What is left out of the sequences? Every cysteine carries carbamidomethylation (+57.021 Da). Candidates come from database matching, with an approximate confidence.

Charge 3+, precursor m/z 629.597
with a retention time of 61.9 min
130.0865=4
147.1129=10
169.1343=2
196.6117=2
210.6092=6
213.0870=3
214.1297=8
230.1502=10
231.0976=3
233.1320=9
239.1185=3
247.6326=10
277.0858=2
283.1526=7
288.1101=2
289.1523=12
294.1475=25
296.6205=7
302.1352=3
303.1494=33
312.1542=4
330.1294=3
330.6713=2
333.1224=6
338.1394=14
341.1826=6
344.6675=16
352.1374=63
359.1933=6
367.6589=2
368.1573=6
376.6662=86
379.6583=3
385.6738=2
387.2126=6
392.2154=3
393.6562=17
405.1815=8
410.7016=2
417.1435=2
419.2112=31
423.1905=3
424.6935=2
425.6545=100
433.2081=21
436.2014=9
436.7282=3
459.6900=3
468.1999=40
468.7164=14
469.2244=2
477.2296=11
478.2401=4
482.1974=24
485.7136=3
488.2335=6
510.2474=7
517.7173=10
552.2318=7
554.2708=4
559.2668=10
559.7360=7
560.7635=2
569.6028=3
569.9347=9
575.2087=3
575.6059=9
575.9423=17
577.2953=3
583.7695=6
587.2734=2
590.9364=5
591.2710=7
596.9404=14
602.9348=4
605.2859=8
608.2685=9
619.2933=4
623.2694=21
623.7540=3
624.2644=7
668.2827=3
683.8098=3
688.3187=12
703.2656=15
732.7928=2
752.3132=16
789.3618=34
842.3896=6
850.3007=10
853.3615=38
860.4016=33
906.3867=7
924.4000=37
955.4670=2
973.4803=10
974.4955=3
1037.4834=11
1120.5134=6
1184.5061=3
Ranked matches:
#1 RGS[Phospho]HGQM[Oxidation]IATEAEEM[Oxidation]K [0.99]
Formula: C71H120N23O31PS2; Explained intensity: 70%; Precursor neutral mass: 1885.769 Da; Order taken from the database: R1-G2, S3-G5
Ions assigned: y1-NH3+ (130.09), y1+ (147.11), b4-H3PO4++ (210.61), int(TE-H2O) (213.09), b2+ (214.13), y2-CH4SO+ (230.15), int(TE) (231.10), b5-H3PO4++ (239.12), int(EM[Oxidation]) (277.09), b3-H3PO4+ (283.15), b5++ (288.11), y2+ (294.15), int(ATE) (302.14), b6-H3PO4++ (303.15), int(EAE) (330.13), int(GQM[Oxidation]) (333.12), b6++ (352.14), y3-CH4SO+ (359.19), y6-H2O++ (367.66), y6++ (376.67), y3-H2O+ (405.18), b7-NH3++ (417.14), y3+ (423.19), b7++ (425.65), b8-H3PO4++ (433.21), b5-H3PO4+ (477.23), b8++ (482.20), y4-CH4SO+ (488.23), b9++ (517.72), y4+ (552.23), b5+ (575.21), b11-H3PO4++ (583.77), precursor-H3PO4+++ (596.94), b6-H3PO4+ (605.29), precursor-CH4SO+++ (608.27), b12-H3PO4++ (619.29), y5+ (623.27), b11-H2O++ (623.75), b12++ (668.28), b13-H3PO4++ (683.81), y6-CH4SO+ (688.32), b6+ (703.27), b13++ (732.79), y6+ (752.31), y7-CH4SO+ (789.36), b7+ (850.30), y7+ (853.36), y8-CH4SO+ (860.40), y8-H2O+ (906.39), y8+ (924.40), y9-CH4SO+ (973.48), y9+ (1037.48), y10-CH4SO+ (1120.51), y10+ (1184.51)

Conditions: The sample is from Caenorhabditis elegans. Sample details: material: whole animals, neuronal proteins labelled by TurboID; genotype: pan-neuronal pkc-1(A160E) gain of function; pan-neuronal TurboID; time: young adult; extract: streptavidin-enriched proteins, phosphopeptides. Proteins were proteolysed with trypsin. Peptides were fragmented with HCD and the spectra were recorded on Q Exactive HF.